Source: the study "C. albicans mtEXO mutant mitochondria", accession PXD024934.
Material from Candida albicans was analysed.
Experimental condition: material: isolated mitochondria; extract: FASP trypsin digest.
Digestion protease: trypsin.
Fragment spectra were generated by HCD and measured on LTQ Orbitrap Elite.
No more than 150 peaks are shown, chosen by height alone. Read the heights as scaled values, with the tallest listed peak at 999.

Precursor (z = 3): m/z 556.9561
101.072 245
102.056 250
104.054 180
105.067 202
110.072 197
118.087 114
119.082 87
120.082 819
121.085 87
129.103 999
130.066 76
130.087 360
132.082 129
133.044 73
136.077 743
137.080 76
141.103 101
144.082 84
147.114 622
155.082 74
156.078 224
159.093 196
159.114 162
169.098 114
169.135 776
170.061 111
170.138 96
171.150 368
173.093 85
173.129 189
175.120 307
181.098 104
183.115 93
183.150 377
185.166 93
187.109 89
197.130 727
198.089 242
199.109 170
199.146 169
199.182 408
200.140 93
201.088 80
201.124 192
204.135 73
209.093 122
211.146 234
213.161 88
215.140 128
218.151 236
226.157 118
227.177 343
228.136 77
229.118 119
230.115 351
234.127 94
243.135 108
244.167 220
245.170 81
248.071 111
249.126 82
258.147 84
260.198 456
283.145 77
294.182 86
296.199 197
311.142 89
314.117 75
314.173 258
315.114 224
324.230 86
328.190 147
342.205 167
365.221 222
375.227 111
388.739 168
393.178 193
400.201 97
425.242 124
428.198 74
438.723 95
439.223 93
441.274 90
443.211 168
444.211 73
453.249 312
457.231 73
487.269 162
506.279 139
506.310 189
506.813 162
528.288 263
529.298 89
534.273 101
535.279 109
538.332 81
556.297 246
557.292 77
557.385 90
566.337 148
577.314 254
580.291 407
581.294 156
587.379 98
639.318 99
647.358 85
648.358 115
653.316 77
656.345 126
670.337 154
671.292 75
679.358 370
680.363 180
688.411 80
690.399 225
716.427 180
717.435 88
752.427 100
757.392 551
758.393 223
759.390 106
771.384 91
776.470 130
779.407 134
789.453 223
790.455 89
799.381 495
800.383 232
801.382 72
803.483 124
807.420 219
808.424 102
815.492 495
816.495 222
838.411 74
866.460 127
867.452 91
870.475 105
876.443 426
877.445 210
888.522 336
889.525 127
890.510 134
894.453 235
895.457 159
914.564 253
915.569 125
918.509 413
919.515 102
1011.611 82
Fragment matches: 101.072 = immonium Q; 102.056 = immonium E; 105.067 = b2-NH3²⁺; 120.082 = immonium F; 121.085 = immonium F 13C; 129.103 = y1-H2O; 130.087 = y1-NH3; 133.044 = immonium C(cam); 136.077 = immonium Y; 137.080 = immonium Y 13C; 147.114 = y1; 183.115 = y3²⁺; 200.140 = y2-H2O; 201.124 = y2-NH3; 218.151 = y2; 226.157 = b2; 315.114 = PGC[Carbamidomethyl] internal; 365.221 = y3; 393.178 = TQY internal; 428.198 = PGC[Carbamidomethyl]L internal; 443.211 = b4; 444.211 = b4 13C; 528.288 = y4; 639.318 = y5-NH3; 653.316 = b6-NH3; 656.345 = y5; 670.337 = b6; 757.392 = y6; 758.393 = y6 13C; 759.390 = y6 13C2; 771.384 = a7; 799.381 = b7; 800.383 = b7 13C; 801.382 = b7 13C2; 870.475 = y7; 894.453 = b8-H2O; 895.457 = b8-H2O 13C
Call: KPGC[Carbamidomethyl]LNEITQYFAK
Chance of being right: 99%
Mods: carbamidomethylation on C4 | Molecular formula: C75H117N19O22S | Mass error: +7.4 ppm | Cleavages seen: 10 of 13 | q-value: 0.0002 | Protein match: Phosphatidylglycerophosphatase (CAALFM_C601340CA, A0A1D8PPL4) | Order taken from the database: K1-P2, G3-C4, L5-N6
Apparently also in the isolation window: VPVVEIVDIK, charge 2, m/z 555.85; its peaks: 197.130 = b2; 260.198 = y2; 296.199 = b3; 375.227 = y3; 587.379 = y5; 716.427 = y6; 815.492 = y7; 914.564 = y8; 1011.611 = y9